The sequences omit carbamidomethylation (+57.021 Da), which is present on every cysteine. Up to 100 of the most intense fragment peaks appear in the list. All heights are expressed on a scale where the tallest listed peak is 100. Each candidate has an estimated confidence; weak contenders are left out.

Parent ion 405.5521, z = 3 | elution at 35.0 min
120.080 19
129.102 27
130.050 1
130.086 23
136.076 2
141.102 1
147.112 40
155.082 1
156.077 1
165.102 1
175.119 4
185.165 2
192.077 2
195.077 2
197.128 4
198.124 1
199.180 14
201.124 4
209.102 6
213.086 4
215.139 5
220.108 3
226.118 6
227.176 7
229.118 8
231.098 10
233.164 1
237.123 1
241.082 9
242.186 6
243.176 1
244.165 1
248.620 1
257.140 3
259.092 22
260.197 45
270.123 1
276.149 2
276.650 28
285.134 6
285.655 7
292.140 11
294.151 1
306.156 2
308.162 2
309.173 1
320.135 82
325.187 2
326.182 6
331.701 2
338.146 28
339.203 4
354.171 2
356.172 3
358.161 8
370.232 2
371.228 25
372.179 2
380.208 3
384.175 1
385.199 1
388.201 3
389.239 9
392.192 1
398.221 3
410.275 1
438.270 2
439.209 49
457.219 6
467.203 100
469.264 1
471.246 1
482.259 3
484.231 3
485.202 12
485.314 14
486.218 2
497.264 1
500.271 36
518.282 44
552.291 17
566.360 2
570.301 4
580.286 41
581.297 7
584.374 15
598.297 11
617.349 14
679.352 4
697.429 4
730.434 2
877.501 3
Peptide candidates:
#1 EAHFLVEELK, confident
Mods: none
Formula: C56H87N13O17
Mass error: +0.1 ppm
Intensity explained: 69%
Backbone bonds with an ion: 7 of 9
Species: Mus musculus
Stretches of unproven order: E1-H3
Ions assigned: 147.112 [y1+]; 260.197 [y2+]; 389.239 [y3+]; 518.282 [y4+]; 617.349 [y5+]; 730.434 [y6+]; 877.501 [y7+]; 338.146 [b3+]; 598.297 [b5+]; 129.102 [y1-H2O+]; 130.086 [y1-NH3+]; 242.186 [y2-H2O+]; 371.228 [y3-H2O+]; 500.271 [y4-H2O+]; 320.135 [b3-H2O+]; 467.203 [b4-H2O+]; 580.286 [b5-H2O+]; 679.352 [b6-H2O+]; 570.301 [a5+]; 201.124 [internal VE-CO]; 209.102 [internal AH]; 229.118 [internal VE]; 231.098 [internal EE-CO]; 241.082 [internal EE-H2O]; 257.140 [internal HF-CO]; 259.092 [internal EE]; 285.134 [internal HF]; 356.172 [internal AHF]; 358.161 [internal VEE]; 372.179 [internal EEL]; 398.221 [internal HFL]; 471.246 [internal LVEE]; 120.080 [immonium F]

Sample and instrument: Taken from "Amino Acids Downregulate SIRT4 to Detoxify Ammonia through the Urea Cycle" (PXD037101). The material is from Mus musculus. Sample conditions: material: liver; extract: carbamyl-lysine peptide immunoenrichment. Proteolytic enzyme: trypsin. Setup: Orbitrap Fusion Lumos, HCD.